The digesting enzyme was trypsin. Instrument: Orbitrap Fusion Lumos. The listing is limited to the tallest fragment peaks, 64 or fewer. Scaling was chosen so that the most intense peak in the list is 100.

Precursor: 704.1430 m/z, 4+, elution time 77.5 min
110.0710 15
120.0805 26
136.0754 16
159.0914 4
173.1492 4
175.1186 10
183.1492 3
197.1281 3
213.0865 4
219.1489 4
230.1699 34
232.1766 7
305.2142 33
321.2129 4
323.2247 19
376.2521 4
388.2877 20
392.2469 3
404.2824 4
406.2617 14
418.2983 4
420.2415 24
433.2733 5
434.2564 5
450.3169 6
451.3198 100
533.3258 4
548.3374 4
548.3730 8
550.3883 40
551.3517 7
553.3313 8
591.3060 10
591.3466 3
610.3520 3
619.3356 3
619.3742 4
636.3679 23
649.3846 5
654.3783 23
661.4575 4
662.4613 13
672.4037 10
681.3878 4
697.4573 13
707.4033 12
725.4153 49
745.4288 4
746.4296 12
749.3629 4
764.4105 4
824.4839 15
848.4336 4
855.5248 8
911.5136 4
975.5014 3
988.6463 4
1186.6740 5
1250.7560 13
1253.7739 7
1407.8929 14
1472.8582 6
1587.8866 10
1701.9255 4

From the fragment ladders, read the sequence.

The neutral mass is 2812.543 Da for the 4+ precursor at m/z 704.1430.

y ladder as read from the C-terminus, with water plus a proton (19.018) as the base:
y1 451.3198: +432.3020 = K(+304.21)
y2 550.3883: +99.0685 = V
y3 697.4573: +147.0690 = F
y5 855.5248: +158.0675 = a gap (could be A + S, or G + T, in either order)
How far from the last y ion to MH+? 1958.03 = residues not identified by this step

Stepping through the b ions from the N-terminus, beginning from a proton (1.007):
b1 406.2617: +405.2544 = T with the terminal +304.21
b2 553.3313: +147.0696 = F
b3 654.3783: +101.0470 = T
b4 725.4153: +71.0370 = A
b5 824.4839: +99.0686 = V
b6 911.5136: +87.0297 = S
b8 1472.8582: +561.3446 = a gap (could be E + K(+304.21), in either order)
b9 1587.8866: +115.0284 = D
b10 1701.9255: +114.0389 = N

Between the cleavages of b 1701.9255 and y 855.5248, by the precursor mass: 257.11 = a gap (could be A + W, or E + Q, in either order)

The steps fix (+304.21)-TFTAVS[gap 561.3446]DN[gap 257.11][gap 158.0675]FVK(+304.21), where a mass stands for residues that they leave open.

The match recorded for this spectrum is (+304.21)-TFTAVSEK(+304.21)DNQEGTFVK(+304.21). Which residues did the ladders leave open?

EK(+304.21) weighs 561.345, for the gap of 561.3446.
QE weighs 257.101, for the gap of 257.11.
GT weighs 158.069, for the gap of 158.0675.
The peptide's calculated mass is 2812.543 Da.

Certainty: secure
Ions assigned:
y1	451.3198
b4	725.4153
y2	550.3883
whole tag	305.2142
immonium F	120.0805
b3	654.3783
b3-H2O	636.3679
b5	824.4839
b1	406.2617
y3	697.4573
b4-H2O	707.4033
b9	1587.8866
b2	553.3313
y5	855.5248
b8	1472.8582
internal SEK(+304.21)	649.3846
b10	1701.9255
internal K(+304.21)D	548.3374
internal SEK(+304.21)D	764.4105
b6	911.5136